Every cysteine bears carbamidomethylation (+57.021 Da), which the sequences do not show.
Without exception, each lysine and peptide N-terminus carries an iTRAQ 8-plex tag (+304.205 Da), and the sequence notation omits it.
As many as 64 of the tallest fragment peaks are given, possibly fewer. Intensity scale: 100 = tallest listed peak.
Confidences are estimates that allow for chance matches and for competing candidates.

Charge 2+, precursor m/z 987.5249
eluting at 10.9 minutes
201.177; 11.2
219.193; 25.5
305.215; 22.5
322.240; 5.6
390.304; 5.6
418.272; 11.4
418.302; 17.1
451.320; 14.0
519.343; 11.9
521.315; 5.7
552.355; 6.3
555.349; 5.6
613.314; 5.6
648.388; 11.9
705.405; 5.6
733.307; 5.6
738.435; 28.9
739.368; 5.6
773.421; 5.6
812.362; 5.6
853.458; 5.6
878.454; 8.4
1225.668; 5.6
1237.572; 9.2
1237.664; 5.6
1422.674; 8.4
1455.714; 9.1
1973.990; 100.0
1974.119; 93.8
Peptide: ITETEGSVDGETK
Confidence in the match: 0.99
Elemental formula: C69[13C]14H140N20[15N]2O32
Precursor mass error: -3.1 ppm
Explained intensity: 30%
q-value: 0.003
Precursor neutral mass: 1973.035 Da
Identified fragments:
whole tag 305.215
a(1) 390.304
b(1) 418.302
y(1) 451.320
b(2) 519.343
y(9)++ 613.314
b(3) 648.388
y(4) 738.435
y(5) 853.458
b(11) 1422.674
y(11) 1455.714

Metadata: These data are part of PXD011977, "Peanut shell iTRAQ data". Organism of origin: Arachis hypogaea. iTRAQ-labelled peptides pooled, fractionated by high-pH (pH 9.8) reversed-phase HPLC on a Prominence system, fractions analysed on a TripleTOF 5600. The sample: run type: fraction series; material: shell; extract: high-pH reversed-phase peptide fraction; itraq channels: mixed treatment conditions. enzyme=trypsin. Spectra from TripleTOF 5600.